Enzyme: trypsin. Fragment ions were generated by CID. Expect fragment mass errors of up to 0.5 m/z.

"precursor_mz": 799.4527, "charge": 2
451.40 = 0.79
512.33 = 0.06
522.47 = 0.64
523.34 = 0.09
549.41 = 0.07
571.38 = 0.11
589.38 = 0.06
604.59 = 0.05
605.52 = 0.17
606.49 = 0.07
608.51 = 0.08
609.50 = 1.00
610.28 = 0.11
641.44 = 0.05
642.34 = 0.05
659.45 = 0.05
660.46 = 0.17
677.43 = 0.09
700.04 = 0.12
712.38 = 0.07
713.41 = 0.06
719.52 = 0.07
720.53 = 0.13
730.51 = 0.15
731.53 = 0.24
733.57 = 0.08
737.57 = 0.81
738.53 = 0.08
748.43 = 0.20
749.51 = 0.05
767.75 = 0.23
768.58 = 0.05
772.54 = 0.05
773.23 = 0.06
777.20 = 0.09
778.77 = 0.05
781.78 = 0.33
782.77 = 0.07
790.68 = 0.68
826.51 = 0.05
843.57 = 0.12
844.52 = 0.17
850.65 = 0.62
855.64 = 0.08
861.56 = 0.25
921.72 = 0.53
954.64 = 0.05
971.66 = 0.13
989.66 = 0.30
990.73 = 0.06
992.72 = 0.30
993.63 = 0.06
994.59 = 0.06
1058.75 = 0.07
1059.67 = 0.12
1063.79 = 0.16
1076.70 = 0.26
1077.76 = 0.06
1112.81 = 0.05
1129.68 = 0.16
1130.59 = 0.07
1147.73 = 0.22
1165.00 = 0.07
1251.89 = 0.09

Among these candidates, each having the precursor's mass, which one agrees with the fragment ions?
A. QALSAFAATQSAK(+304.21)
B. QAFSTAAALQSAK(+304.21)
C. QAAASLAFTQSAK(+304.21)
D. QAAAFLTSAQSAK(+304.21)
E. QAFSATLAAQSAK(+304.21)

QAFSTAAALQSAK(+304.21), labeled B.

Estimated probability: 99%
Explained peaks: 451.40 = y1, 522.47 = y2, 523.34 = y2 isotope, 589.38 = b6-NH3, 609.50 = y3, 659.45 = b7-H2O, 660.46 = b7-NH3, 677.43 = b7, 700.04 = y11 2+, 719.52 = y4-H2O, 720.53 = y4-NH3, 730.51 = b8-H2O, 731.53 = b8-NH3, 737.57 = y4, 738.53 = y4 isotope, 748.43 = b8, 749.51 = b8 isotope, 790.68 = precursor-H2O 2+, 843.57 = b9-H2O, 844.52 = b9-NH3, 850.65 = y5, 861.56 = b9, 921.72 = y6, 971.66 = b10-H2O, 989.66 = b10, 990.73 = b10 isotope, 992.72 = y7, 993.63 = y7 isotope, 1058.75 = b11-H2O, 1059.67 = b11-NH3, 1063.79 = y8, 1076.70 = b11, 1077.76 = b11 isotope, 1129.68 = b12-H2O, 1147.73 = b12, 1251.89 = y10